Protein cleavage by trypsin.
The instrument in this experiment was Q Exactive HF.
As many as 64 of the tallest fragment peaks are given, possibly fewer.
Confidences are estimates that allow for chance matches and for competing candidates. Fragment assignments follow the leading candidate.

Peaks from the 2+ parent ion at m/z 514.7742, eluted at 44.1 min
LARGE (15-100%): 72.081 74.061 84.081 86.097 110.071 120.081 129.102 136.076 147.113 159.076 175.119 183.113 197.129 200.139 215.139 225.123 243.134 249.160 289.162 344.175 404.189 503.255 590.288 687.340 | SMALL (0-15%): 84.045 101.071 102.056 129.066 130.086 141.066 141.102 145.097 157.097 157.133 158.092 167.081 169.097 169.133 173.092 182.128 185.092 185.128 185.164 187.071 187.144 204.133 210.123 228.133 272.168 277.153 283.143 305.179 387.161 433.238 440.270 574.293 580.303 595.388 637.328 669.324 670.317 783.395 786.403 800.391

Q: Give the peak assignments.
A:
imm(V): 72.081
imm(E-18): 84.045
imm(L/I): 86.097
a1: 102.056
int PS-28: 157.097
y1-17: 158.092
int PS-18: 167.081
int VP-28: 169.133
y1: 175.119
int PS: 185.092
int VP: 197.129
a2: 215.139
b2-18: 225.123
b2: 243.134
y3: 289.162
y7^2: 344.175
y4-17: 387.161
y4: 404.189
y5: 503.255
y6: 590.288
y7-17: 670.317
y7: 687.340
y8: 786.403

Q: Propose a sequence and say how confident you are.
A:
* EIVPSVN(+0.98)GGR	99%

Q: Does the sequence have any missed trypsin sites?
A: It has none.

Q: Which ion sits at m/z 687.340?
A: m/z 687.340 is labelled y7, which refers to the last 7 residues (PSVNGGR), charge 1+.